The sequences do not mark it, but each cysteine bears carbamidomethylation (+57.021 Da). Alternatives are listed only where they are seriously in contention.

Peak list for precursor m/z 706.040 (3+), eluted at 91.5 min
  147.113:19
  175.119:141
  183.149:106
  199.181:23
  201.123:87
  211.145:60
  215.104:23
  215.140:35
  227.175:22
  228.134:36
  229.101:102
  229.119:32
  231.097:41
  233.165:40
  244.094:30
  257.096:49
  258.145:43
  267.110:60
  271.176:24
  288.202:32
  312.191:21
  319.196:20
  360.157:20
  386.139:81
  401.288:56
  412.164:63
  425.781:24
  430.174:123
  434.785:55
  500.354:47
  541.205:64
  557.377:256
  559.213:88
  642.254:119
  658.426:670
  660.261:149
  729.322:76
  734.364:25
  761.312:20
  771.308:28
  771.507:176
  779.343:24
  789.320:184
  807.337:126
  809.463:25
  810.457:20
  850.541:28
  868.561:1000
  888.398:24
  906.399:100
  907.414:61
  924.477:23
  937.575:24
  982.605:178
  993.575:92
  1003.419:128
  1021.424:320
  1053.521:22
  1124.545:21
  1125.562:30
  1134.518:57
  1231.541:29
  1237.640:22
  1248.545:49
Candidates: {"EYHETFVDINPLTGVILR": "very strong"}
Mods: none
Elemental formula: C97H150N24O29
Theoretical neutral mass: 2115.1001 Da
Explained intensity: 85%
Order not fixed by the main ion series: E1-H3
Fragment ions: 175.119 [y1], 288.202 [y2], 401.288 [y3], 500.354 [y4], 557.377 [y5], 658.426 [y6], 771.507 [y7], 868.561 [y8], 434.785 [y8^2], 982.605 [y9], 430.174 [b3], 559.213 [b4], 660.261 [b5], 807.337 [b6], 906.399 [b7], 1021.424 [b8], 1134.518 [b9], 1248.545 [b10], 271.176 [y2-17], 850.541 [y8-18], 425.781 [y8-18^2], 412.164 [b3-18], 541.205 [b4-18], 642.254 [b5-18], 789.320 [b6-18], 888.398 [b7-18], 1003.419 [b8-18], 1231.541 [b10-17], 183.149 [int. PL-28], 199.181 [int. IL-28], 201.123 [int. DI-28], 211.145 [int. PL], 215.104 [int. VD], 215.140 [int. LT], 227.175 [int. IL], 228.134 [int. IN], 229.119 [int. DI], 231.097 [int. ET], 258.145 [int. TGV], 267.110 [int. HE], 312.191 [int. PLT]

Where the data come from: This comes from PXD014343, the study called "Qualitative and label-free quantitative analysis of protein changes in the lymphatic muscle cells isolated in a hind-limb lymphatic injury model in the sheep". Sample species: Ovis aries. Conditions of this sample: material: primary lymphatic muscle cells (cultured); medium: DMEM high glucose with 10% fetal bovine serum; pooling: cells pooled from three sheep by leg of origin. Proteolysis was carried out with trypsin. Instrument: Q Exactive.